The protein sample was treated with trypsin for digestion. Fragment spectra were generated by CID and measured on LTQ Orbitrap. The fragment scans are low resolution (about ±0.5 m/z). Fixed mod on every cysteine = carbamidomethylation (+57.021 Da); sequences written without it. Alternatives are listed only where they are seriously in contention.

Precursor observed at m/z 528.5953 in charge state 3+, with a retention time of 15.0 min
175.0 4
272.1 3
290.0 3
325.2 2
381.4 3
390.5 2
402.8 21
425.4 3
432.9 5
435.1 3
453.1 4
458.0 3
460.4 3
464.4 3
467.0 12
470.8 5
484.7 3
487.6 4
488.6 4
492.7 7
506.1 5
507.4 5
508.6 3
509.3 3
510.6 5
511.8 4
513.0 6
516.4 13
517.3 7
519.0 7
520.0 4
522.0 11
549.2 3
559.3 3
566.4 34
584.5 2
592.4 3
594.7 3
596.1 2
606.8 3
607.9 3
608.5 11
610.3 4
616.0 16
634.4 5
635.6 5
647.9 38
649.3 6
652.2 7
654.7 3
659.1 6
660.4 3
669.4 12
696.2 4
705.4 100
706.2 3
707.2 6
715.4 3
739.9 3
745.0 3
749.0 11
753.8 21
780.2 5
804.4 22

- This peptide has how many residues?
  A total of 15 residues.

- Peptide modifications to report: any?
  Modifications to report: none.

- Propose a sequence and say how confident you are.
  SSDYAQKPVGSGPYK
Confidence: confident

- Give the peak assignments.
  y6 at 608.5, y8 at 804.4, y8++ at 402.8, y9++ at 467.0, y11++ at 566.4, y12++ at 647.9, y13++ at 705.4, y14++ at 749.0, b2 at 175.0, b4 at 453.1, b6 at 652.2, b7 at 780.2, y10-H2O++ at 522.0